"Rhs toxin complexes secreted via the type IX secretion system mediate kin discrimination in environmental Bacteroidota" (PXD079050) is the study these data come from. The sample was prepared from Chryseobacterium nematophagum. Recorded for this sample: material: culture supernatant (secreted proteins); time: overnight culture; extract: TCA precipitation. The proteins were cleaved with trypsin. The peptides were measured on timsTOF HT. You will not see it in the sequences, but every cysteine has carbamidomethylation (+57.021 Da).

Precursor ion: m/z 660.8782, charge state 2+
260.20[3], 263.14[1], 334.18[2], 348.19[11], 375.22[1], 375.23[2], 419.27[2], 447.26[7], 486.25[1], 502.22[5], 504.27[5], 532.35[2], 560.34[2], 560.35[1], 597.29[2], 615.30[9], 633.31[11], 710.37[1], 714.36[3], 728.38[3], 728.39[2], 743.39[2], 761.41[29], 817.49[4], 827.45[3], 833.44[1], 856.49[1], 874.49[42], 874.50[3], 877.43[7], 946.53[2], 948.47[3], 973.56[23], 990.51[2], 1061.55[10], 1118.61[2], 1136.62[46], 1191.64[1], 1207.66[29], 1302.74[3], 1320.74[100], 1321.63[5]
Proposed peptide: IAYVLKEEDLK, confident, 99%
Chemical formula: C61H101N13O19; Bonds covered: 9 of 10; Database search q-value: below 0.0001; Measured neutral mass: 1319.742 Da; Residues whose order the peaks leave open: L10-K11
Fragment annotation:
- 260.20: y2
- 263.14: int YV
- 334.18: int AYV
- 348.19: b3
- 375.23: y3
- 419.27: a4
- 447.26: b4
- 486.25: y4-H2O
- 502.22: int KEED
- 504.27: y4
- 532.35: a5
- 560.34: b5
- 615.30: y5-H2O
- 633.31: y5
- 743.39: y6-H2O
- 761.41: y6
- 817.49: b7
- 874.49: y7
- 946.53: b8
- 973.56: y8
- 1061.55: b9
- 1118.61: y9-H2O
- 1136.62: y9
- 1207.66: y10
- 1320.74: precursor